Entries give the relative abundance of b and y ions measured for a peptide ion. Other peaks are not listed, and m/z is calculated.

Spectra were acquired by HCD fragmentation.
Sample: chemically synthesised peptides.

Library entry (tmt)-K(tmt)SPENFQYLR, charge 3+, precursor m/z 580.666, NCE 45
- 1161.667 (30) = b6,
- 1153.564 (160) = y9,
- 1066.532 (200) = y8,
- 1014.598 (90) = b5,
- 969.479 (60) = y7,
- 900.555 (30) = b4,
- 840.436 (230) = y6,
- 726.393 (100) = y5,
- 674.460 (50) = b2,
- 645.366 (160) = b7(2+),
- 587.428 (110) = b1,
- 581.337 (280) = b6(2+),
- 579.325 (90) = y4,
- 507.803 (999) = b5(2+),
- 450.781 (450) = b4(2+),
- 420.722 (20) = y6(2+),
- 386.260 (20) = b3(2+),
- 337.734 (290) = b2(2+),
- 294.218 (130) = b1(2+),
- 288.203 (90) = y2,
- 175.119 (919) = y1

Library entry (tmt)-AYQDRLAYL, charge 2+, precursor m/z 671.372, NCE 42
- 1041.536 (143) = y8,
- 878.473 (82) = y7,
- 863.457 (51) = b5,
- 750.414 (71) = y6,
- 707.356 (826) = b4,
- 635.388 (826) = y5,
- 605.825 (71) = b8(2+),
- 592.329 (958) = b3,
- 524.293 (102) = b7(2+),
- 488.774 (122) = b6(2+),
- 464.271 (999) = b2,
- 432.232 (724) = b5(2+),
- 301.207 (846) = b1,
- 295.165 (336) = y2,
- 132.102 (102) = y1

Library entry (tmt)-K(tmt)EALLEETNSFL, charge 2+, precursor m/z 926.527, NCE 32
- 1573.884 (10) = b10,
- 1486.852 (30) = b9,
- 1372.809 (50) = b8,
- 1271.761 (130) = b7,
- 1142.719 (150) = b6,
- 1013.676 (150) = b5,
- 900.592 (170) = b4,
- 860.980 (160) = b11(2+),
- 787.445 (989) = b10(2+),
- 743.930 (999) = b9(2+),
- 716.471 (100) = b2,
- 686.908 (679) = b8(2+),
- 636.384 (759) = b7(2+),
- 587.428 (80) = b1,
- 581.293 (20) = y5,
- 571.863 (529) = b6(2+),
- 480.245 (10) = y4,
- 366.202 (20) = y3,
- 279.170 (160) = y2,
- 132.102 (10) = y1

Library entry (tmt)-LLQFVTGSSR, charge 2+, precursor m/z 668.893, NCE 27
- 1162.667 (179) = b9,
- 1075.635 (154) = b8,
- 994.532 (819) = y9,
- 988.603 (102) = b7,
- 931.581 (256) = b6,
- 881.448 (538) = y8,
- 830.534 (538) = b5,
- 753.389 (384) = y7,
- 731.465 (384) = b4,
- 606.321 (205) = y6,
- 584.397 (512) = b3,
- 507.252 (205) = y5,
- 456.338 (563) = b2,
- 406.204 (128) = y4,
- 349.183 (51) = y3,
- 343.254 (999) = b1,
- 262.151 (51) = y2,
- 175.119 (487) = y1

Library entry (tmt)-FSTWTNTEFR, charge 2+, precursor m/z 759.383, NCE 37
- 1196.578 (160) = b8,
- 1141.527 (330) = y9,
- 1067.536 (110) = b7,
- 1054.495 (120) = y8,
- 966.488 (190) = b6,
- 953.448 (150) = y7,
- 852.445 (250) = b5,
- 767.368 (130) = y6,
- 751.398 (320) = b4,
- 666.321 (80) = y5,
- 565.318 (390) = b3,
- 552.278 (80) = y4,
- 464.271 (260) = b2,
- 451.230 (80) = y3,
- 377.239 (380) = b1,
- 322.187 (999) = y2,
- 175.119 (589) = y1

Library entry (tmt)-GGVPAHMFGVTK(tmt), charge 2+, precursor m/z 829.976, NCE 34
- 1372.761 (10) = y11,
- 1315.739 (10) = y10,
- 1283.677 (30) = b11,
- 1216.671 (539) = y9,
- 1182.629 (70) = b10,
- 1119.618 (60) = y8,
- 1083.561 (70) = b9,
- 1048.581 (170) = y7,
- 1026.539 (70) = b8,
- 911.522 (310) = y6,
- 879.471 (150) = b7,
- 780.482 (370) = y5,
- 748.430 (270) = b6,
- 686.884 (20) = y11(2+),
- 658.373 (20) = y10(2+),
- 633.413 (310) = y4,
- 611.371 (250) = b5,
- 608.839 (170) = y9(2+),
- 591.818 (20) = b10(2+),
- 576.392 (80) = y3,
- 560.313 (10) = y8(2+),
- 542.284 (50) = b9(2+),
- 540.334 (40) = b4,
- 524.794 (70) = y7(2+),
- 513.773 (10) = b8(2+),
- 477.323 (300) = y2,
- 443.282 (999) = b3,
- 440.239 (30) = b7(2+),
- 376.276 (210) = y1,
- 374.719 (70) = b6(2+),
- 344.213 (300) = b2,
- 287.192 (40) = b1

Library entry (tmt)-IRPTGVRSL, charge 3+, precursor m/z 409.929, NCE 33
- 729.425 (529) = y7,
- 632.373 (370) = y6,
- 531.325 (999) = y5,
- 474.303 (190) = y4,
- 443.267 (130) = y8(2+),
- 427.276 (320) = b6(2+),
- 377.742 (210) = b5(2+),
- 375.235 (100) = y3,
- 365.216 (160) = y7(2+),
- 250.181 (769) = b2(2+),
- 219.134 (150) = y2,
- 132.102 (180) = y1

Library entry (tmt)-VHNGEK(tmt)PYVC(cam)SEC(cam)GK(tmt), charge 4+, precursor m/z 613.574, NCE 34
- 1068.502 (10) = y7,
- 969.433 (100) = y6,
- 936.473 (10) = y12(2+),
- 929.980 (120) = b12(2+),
- 865.458 (60) = b11(2+),
- 843.441 (20) = y10(2+),
- 821.942 (90) = b10(2+),
- 809.402 (220) = y5,
- 766.405 (50) = b5,
- 741.927 (380) = b9(2+),
- 722.370 (190) = y4,
- 692.393 (310) = b8(2+),
- 664.812 (20) = y9(2+),
- 620.322 (40) = b12(3+),
- 610.861 (30) = b7(2+),
- 593.328 (859) = y3,
- 580.340 (30) = b3,
- 577.308 (40) = b11(3+),
- 562.335 (999) = b6(2+),
- 494.954 (290) = b9(3+),
- 485.220 (30) = y6(2+),
- 466.298 (110) = b2,
- 461.931 (460) = b8(3+),
- 433.297 (839) = y2,
- 407.577 (160) = b7(3+),
- 383.706 (140) = b5(2+),
- 376.276 (160) = y1,
- 375.226 (320) = b6(3+),
- 361.689 (20) = y4(2+),
- 329.239 (90) = b1,
- 319.185 (90) = b4(2+),
- 297.168 (210) = y3(2+),
- 290.674 (100) = b3(2+),
- 233.652 (30) = b2(2+),
- 217.152 (10) = y2(2+)

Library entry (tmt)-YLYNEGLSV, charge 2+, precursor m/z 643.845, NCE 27
- 1169.604 (20) = b8,
- 1082.572 (569) = b7,
- 969.488 (999) = b6,
- 912.466 (200) = b5,
- 783.424 (250) = b4,
- 669.381 (190) = b3,
- 506.318 (100) = b2,
- 504.266 (10) = y5,
- 393.234 (20) = b1,
- 318.202 (20) = y3,
- 205.118 (779) = y2,
- 118.086 (70) = y1

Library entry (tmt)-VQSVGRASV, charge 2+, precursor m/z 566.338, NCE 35
- 803.437 (989) = y8,
- 700.419 (240) = b5,
- 675.378 (430) = y7,
- 643.398 (599) = b4,
- 588.346 (80) = y6,
- 544.329 (460) = b3,
- 507.798 (490) = b8(2+),
- 489.278 (190) = y5,
- 464.282 (180) = b7(2+),
- 457.297 (360) = b2,
- 432.257 (30) = y4,
- 428.764 (999) = b6(2+),
- 329.239 (829) = b1,
- 276.155 (70) = y3,
- 205.118 (390) = y2,
- 118.086 (110) = y1

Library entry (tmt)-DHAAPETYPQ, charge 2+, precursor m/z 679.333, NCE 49
- 850.426 (20) = b6,
- 624.330 (370) = b4,
- 553.293 (799) = b3,
- 482.256 (999) = b2,
- 345.197 (789) = b1,
- 244.129 (739) = y2,
- 147.076 (669) = y1

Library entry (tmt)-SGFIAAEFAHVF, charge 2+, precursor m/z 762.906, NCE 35
- 1123.599 (919) = b9,
- 1052.561 (549) = b8,
- 905.493 (999) = b7,
- 776.450 (390) = b6,
- 705.413 (490) = b5,
- 680.367 (50) = b11(2+),
- 634.376 (360) = b4,
- 630.832 (300) = b10(2+),
- 620.319 (20) = y5,
- 521.292 (250) = b3,
- 473.251 (40) = y4,
- 402.214 (230) = y3,
- 374.224 (50) = b2,
- 317.202 (60) = b1,
- 265.155 (50) = y2,
- 166.086 (20) = y1

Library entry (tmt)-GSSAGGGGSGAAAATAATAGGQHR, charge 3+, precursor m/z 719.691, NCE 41
- 1289.628 (26) = b15,
- 1188.581 (53) = b14,
- 1182.597 (210) = y13,
- 1117.544 (210) = b13,
- 1111.560 (394) = y12,
- 1046.506 (473) = b12,
- 1040.523 (631) = y11,
- 975.469 (736) = b11,
- 969.486 (894) = y10,
- 904.432 (999) = b10,
- 868.438 (815) = y9,
- 847.411 (315) = b9,
- 797.401 (972) = y8,
- 760.379 (578) = b8,
- 726.364 (789) = y7,
- 703.357 (500) = b7,
- 646.336 (631) = b6,
- 627.321 (26) = y14(2+),
- 625.316 (605) = y6,
- 589.314 (500) = b5,
- 554.279 (683) = y5,
- 532.293 (500) = b4,
- 497.258 (131) = y4,
- 461.256 (158) = b3,
- 440.236 (53) = y3,
- 399.204 (53) = y8(2+),
- 374.224 (105) = b2,
- 363.686 (79) = y7(2+),
- 313.162 (53) = y6(2+),
- 312.178 (184) = y2,
- 287.192 (26) = b1,
- 175.119 (657) = y1

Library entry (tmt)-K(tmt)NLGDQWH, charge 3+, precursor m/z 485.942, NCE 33
- 1114.662 (40) = b6,
- 986.604 (30) = b5,
- 650.874 (210) = b7(2+),
- 557.835 (839) = b6(2+),
- 493.805 (999) = b5(2+),
- 470.215 (10) = y3,
- 436.292 (30) = b4(2+),
- 407.781 (50) = b3(2+),
- 351.239 (40) = b2(2+),
- 342.156 (70) = y2,
- 294.218 (30) = b1(2+),
- 156.077 (799) = y1